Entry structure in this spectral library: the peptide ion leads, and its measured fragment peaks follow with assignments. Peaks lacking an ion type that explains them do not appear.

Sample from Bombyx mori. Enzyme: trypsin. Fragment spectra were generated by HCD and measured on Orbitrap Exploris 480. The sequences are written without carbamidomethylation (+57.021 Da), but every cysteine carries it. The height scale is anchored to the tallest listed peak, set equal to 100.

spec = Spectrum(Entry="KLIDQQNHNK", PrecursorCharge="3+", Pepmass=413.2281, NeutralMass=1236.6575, peakList=[(129.102,100,"y1-18"),(130.087,21,"y1-17"),(147.113,23,"y1"),(225.160,8,"b2-17"),(242.187,6,"b2"),(244.131,5,"y2-17"),(261.156,17,"y2"),(355.272,5,"b3"),(398.216,12,"y3"),(407.549,6,"prec-17^3"),(442.205,11,"y7^2"),(453.274,7,"b4-17"),(470.300,9,"b4"),(490.236,6,"y8-17^2"),(495.229,7,"y4-17"),(498.749,12,"y8^2"),(512.256,10,"y4"),(555.286,7,"y9^2"),(623.283,10,"y5-17"),(751.347,9,"y6-17"),(866.375,15,"y7-17"),(883.405,23,"y7")])
How sure: firm